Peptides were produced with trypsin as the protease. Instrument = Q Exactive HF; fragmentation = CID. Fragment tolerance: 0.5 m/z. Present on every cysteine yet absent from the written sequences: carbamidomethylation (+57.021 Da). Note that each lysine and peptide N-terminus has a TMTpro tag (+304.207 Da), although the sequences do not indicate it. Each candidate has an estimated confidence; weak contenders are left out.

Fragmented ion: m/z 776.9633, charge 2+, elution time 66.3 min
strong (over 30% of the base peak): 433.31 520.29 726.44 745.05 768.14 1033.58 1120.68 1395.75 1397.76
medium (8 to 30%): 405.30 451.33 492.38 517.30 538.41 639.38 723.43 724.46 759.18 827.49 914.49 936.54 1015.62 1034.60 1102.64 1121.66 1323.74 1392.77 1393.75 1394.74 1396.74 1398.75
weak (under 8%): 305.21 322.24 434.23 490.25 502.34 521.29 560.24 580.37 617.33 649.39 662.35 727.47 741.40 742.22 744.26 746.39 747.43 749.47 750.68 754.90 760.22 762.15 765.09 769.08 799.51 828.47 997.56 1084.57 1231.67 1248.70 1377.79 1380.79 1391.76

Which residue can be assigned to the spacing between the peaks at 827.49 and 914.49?
A residue mass of 87.03, that of serine (S), matches the observed gap of 87.00.

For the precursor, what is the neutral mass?
1551.912 Da, from (m/z − 1.00728) × 2.

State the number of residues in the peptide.
Residues: 9.

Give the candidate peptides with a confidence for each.
QSPPISTSK (very strong, 99%)

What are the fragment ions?
ion	m/z
y(1)+ +K	451.33
y(2)+ +S	538.41
y(3)+ +T	639.38
y(4)+ +S	726.44
y(6)+ +PI	936.54
y(7)+ +P	1033.58
y(7)++	517.30
y(8)+ +S	1120.68
b(1)+ +Q	433.31
b(2)+ +S	520.29
b(3)+ +P	617.33
b(5)+ +PI	827.49
b(6)+ +S	914.49
b(7)+ +T	1015.62
b(8)+ +S	1102.64
b(2)-H2O+	502.34
b(7)-H2O+	997.56
b(8)-H2O+	1084.57
a(1)+	405.30
a(2)+	492.38
a(5)+	799.51
p-H2O++	768.14
y(4)+ isotope	727.47
b(5)+ isotope	828.47
y(7)+ isotope	1034.60
y(8)+ isotope	1121.66

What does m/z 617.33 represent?
For m/z 617.33, the assignment is b(3)+: the first 3 residues (QSP), charge 1+.